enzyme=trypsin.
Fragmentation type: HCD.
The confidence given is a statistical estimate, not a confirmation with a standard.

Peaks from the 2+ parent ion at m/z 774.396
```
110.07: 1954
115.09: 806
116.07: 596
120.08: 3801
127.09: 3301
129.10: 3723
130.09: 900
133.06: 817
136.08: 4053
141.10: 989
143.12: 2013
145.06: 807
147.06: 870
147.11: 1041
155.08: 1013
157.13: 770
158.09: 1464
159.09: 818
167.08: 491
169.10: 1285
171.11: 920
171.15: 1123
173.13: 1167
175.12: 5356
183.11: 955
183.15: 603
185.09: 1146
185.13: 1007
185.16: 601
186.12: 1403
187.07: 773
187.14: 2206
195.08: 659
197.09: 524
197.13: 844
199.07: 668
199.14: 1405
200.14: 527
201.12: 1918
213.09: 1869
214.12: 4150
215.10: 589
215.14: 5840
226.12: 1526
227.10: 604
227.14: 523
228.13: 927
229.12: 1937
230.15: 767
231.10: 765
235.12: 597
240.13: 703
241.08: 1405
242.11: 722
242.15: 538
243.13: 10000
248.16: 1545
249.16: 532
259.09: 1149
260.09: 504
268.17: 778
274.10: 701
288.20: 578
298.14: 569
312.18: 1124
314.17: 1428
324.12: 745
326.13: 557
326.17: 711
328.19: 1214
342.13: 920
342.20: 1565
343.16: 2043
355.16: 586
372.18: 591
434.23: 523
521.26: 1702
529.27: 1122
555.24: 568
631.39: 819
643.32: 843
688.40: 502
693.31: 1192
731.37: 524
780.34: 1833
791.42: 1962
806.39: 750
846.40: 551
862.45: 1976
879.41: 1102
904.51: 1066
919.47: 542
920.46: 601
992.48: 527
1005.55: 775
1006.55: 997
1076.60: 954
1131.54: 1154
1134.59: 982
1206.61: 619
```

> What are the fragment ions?
y1-H2O 129.10, y1-NH3 130.09, y1 147.11, a2 215.14, y2-H2O 230.15, b2 243.13, y2 248.16, int(SGD) 260.09, int(SGE) 274.10, int(VVD) 314.17, int(EVV) 328.19, b3 342.20, y4 434.23, y5 521.26, y7 693.31, y8 780.34, y9 879.41, y10 992.48, y12 1206.61

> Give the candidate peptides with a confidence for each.
IEVVDLVSGDSGETK
ID confidence: secure, 99%
Other contenders: nothing close

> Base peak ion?
m/z 243.13, ion b2, the first 2 residues (IE), charge 1+.

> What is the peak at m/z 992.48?
For m/z 992.48, the assignment is y10: the last 10 residues (LVSGDSGETK), charge 1+.

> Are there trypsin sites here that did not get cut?
It has none.